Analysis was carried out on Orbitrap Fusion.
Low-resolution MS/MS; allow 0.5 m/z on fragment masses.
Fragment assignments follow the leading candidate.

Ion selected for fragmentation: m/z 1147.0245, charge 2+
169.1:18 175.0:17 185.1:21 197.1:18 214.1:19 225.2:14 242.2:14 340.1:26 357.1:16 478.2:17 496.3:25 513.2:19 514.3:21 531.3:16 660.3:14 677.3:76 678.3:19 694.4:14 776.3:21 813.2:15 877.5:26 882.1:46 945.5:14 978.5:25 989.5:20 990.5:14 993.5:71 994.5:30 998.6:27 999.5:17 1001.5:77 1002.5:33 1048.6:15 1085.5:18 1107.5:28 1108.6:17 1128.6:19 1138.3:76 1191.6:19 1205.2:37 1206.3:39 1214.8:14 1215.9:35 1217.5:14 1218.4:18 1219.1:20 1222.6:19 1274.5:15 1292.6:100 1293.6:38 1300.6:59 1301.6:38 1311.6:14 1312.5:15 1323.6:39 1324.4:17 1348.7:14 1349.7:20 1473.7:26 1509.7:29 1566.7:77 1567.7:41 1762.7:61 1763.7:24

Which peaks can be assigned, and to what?
185.1: y1 +R(+10)
677.3: y5
776.3: y6 +V
877.5: y7 +T
978.5: y8 +T
1107.5: y9 +E
1222.6: y10 +D
1323.6: y11 +T
1509.7: y13 +GE
1566.7: y14 +G
1762.7: y16 +PV
882.1: y16^2
242.2: b2 +QI
357.1: b3 +D
531.3: b5 +SS
660.3: y5-NH3
225.2: b2-NH3
340.1: b3-NH3
513.2: b5-H2O
514.3: b5-NH3
214.1: a2
1138.3: p-H2O^2
678.3: y5+i
1108.6: y9+i
1324.4: y11+i
1567.7: y14+i
1763.7: y16+i

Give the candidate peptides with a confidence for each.
QIDSSPVGGETDETTVSQNYR(+10)
Reliability: confident, 99%
Alternative assignments: none

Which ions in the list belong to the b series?
b2, b3 and b5.

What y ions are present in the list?
y1, y5, y6, y7, y8, y9, y10, y11, y13, y14 and y16.